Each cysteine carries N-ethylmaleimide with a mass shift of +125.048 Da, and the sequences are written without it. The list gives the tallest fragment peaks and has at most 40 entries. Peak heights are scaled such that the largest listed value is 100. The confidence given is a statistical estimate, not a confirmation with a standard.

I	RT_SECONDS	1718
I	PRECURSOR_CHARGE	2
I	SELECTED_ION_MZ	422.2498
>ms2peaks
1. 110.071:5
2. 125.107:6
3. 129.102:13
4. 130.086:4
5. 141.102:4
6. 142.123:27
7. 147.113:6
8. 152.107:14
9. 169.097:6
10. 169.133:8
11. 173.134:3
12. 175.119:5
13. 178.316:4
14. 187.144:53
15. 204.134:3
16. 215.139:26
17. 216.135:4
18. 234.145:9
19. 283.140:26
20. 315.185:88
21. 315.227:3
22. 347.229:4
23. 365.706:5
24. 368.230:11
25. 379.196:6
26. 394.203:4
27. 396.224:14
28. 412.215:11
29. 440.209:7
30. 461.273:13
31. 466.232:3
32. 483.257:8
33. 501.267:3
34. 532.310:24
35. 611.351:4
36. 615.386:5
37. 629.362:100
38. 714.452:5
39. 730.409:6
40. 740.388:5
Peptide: LTPANLSK (prob. 0.99)
Modifications: none
Calculated monoisotopic mass: 842.4862 Da
Explained intensity: 75%
Measured neutral mass: 842.485 Da
Order not fixed by the main ion series: none
Matched peaks: 129.10 = y1-H2O | 130.09 = y1-NH3 | 141.10 = int. PA-CO | 147.11 = y1 | 169.10 = int. PA | 187.14 = a2 | 215.14 = b2 | 216.14 = y2-H2O | 234.15 = y2 | 283.14 = int. PAN | 315.19 = y6^2 | 347.23 = y3 | 365.71 = y7^2 | 396.22 = int. PANL | 461.27 = y4 | 483.26 = int. PANLS | 532.31 = y5 | 611.35 = y6-H2O | 629.36 = y6 | 730.41 = y7

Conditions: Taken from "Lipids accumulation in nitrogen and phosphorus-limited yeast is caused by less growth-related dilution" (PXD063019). The study covers Yarrowia lipolytica and Rhodotorula toruloides. The sample: strain: IFO0880; material: cells; method: label-free data-dependent acquisition, Orbitrap Fusion Lumos. Proteins were cut into peptides with trypsin. The fragmentation method was HCD.